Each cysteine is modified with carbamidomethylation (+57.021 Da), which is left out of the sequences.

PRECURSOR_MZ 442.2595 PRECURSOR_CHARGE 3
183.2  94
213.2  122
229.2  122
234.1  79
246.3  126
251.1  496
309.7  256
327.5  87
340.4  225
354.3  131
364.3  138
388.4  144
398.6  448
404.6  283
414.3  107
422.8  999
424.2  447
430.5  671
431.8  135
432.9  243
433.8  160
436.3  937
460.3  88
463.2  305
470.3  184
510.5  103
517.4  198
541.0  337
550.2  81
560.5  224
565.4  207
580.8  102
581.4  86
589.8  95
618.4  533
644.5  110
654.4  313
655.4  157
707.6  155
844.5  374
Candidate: LHIVPFTELQK (99%)
Mods: none
Monoisotopic mass: 1323.7551 Da
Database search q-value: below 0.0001
Protein: Probable tRNA sulfurtransferase (thiI, A6QHP9)
Protein positions: 239-249
Taxon: Staphylococcus aureus
Order not fixed by the main ion series: L1-H2, L9-Q10
Peak identities: 234.1: b(2)-NH3+, 251.1: b(2)+, 309.7: y(5)++, 354.3: b(6)++, 364.3: b(3)+, 388.4: y(3)+, 404.6: y(10)+++ or b(7)++, 431.8: y(7)++, 436.3: p-H2O+++, 460.3: b(8)-H2O++, 463.2: b(4)+, 517.4: y(4)+, 560.5: b(5)+, 589.8: b(10)++, 618.4: y(5)+, 707.6: b(6)+

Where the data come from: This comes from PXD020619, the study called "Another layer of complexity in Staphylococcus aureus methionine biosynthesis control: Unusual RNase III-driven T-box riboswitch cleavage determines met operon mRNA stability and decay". The sample under study is from Staphylococcus aureus subsp. aureus str. Newman. Sample conditions: strain: Newman; material: cells; medium: chemically defined medium without methionine; treatment: methionine addition after methionine deprivation; dose: 10 mM methionine; time: 60 min after methionine addition; method: Orbitrap Elite, label-free. Digested with trypsin. Spectra were acquired by CID fragmentation. Expect fragment mass errors of up to 0.5 m/z.